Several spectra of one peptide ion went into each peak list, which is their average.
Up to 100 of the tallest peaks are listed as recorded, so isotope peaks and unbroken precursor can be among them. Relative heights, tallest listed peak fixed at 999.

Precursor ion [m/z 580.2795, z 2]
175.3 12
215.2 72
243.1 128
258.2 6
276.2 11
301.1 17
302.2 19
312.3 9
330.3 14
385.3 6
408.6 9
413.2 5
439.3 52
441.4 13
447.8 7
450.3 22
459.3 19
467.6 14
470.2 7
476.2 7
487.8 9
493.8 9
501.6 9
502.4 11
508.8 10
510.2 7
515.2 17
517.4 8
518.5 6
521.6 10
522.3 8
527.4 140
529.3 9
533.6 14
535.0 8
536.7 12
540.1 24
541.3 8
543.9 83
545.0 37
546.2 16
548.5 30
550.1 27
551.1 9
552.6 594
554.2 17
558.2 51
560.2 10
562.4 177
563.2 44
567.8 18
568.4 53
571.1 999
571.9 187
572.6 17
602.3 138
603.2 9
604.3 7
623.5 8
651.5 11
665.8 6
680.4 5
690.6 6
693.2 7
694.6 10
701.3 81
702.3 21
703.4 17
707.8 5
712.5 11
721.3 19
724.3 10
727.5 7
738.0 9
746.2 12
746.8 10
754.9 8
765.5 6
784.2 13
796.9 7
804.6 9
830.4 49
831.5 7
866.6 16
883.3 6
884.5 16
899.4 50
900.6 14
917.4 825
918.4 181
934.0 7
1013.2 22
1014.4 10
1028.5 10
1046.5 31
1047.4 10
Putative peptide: LESEVYYEK
Conf.: 0.99
Alternatives: none close
Elemental formula: C53H78N10O19
Theoretical neutral mass: 1158.5445 Da
Bond coverage: 6 of 8
From protein: Bouquet formation protein 4 (bqt4, O60158)
Taxon: Schizosaccharomyces pombe
Labelled peaks:
- 571.1: p-H2O++
- 917.4: y7+
- 918.4: y7+ isotope
- 602.3: y4+
- 243.1: b2+
- 701.3: y5+
- 215.2: a2+
- 439.3: y3+
- 558.2: b5+
- 899.4: y7-H2O+
- 830.4: y6+
- 1046.5: y8+
- 540.1: b5-H2O+
- 450.3: y7-H2O++
- 702.3: y5+ isotope
- 900.6: y7-H2O+ isotope
- 1047.4: y8+ isotope
- 603.2: y4+ isotope
- 831.5: y6+ isotope

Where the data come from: Sample origin: Schizosaccharomyces pombe. Fragmentation type: CID. Fragment masses are of low resolution, good to about 0.5 m/z.